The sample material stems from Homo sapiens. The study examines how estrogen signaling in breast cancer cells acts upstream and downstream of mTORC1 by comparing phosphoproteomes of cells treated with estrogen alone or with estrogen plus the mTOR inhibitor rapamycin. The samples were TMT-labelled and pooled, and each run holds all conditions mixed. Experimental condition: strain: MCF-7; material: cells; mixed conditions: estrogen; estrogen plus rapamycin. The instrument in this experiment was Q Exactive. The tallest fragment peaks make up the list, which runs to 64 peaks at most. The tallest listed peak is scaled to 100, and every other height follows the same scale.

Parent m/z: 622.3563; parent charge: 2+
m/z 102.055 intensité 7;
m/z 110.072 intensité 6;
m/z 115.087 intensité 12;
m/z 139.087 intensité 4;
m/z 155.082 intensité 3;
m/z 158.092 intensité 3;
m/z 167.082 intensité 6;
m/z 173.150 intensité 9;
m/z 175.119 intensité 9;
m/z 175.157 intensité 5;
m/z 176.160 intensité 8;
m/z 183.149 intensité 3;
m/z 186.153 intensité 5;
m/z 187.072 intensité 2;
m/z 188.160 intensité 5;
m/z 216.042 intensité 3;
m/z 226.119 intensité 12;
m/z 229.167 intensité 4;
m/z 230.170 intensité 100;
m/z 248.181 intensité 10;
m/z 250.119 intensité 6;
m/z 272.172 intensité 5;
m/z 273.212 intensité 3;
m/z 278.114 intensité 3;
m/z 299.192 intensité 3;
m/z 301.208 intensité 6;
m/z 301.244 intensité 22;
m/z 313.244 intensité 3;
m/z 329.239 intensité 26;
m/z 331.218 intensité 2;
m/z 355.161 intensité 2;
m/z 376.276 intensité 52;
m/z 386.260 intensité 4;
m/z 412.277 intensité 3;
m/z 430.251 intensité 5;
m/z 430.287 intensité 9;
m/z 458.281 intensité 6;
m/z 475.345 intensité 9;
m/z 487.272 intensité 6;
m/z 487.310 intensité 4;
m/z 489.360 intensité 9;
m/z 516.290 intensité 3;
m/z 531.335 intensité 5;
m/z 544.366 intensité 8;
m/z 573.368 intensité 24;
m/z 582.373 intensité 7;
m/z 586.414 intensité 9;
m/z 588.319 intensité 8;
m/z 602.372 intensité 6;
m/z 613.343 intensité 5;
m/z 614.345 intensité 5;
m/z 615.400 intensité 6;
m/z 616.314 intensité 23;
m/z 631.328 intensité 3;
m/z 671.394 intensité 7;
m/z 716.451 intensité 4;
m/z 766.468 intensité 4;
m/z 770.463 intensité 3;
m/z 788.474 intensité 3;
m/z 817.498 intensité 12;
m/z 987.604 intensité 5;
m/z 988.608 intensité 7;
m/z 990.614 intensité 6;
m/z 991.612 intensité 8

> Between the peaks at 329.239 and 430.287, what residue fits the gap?
Peak-to-peak difference 101.048; matches threonine (T), residue mass 101.048.

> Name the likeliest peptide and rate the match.
[TMT6plex]-VTTAS[Phospho]VK[TMT6plex] [99%]

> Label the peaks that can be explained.
230.17 = whole tag, 376.28 = y1, 329.24 = b1, 573.37 = parent-98^2, 301.24 = a1, 817.50 = y6-98, 430.29 = b2, 475.35 = y2, 544.37 = y3-98, 671.39 = b5-98, 602.37 = b4, 615.40 = y4-98, 531.34 = b3, 716.45 = y5-98, 770.46 = b6-98, 412.28 = b2-18

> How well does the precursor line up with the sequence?
From the calculated m/z, 622.3568, an error of -0.8 ppm follows.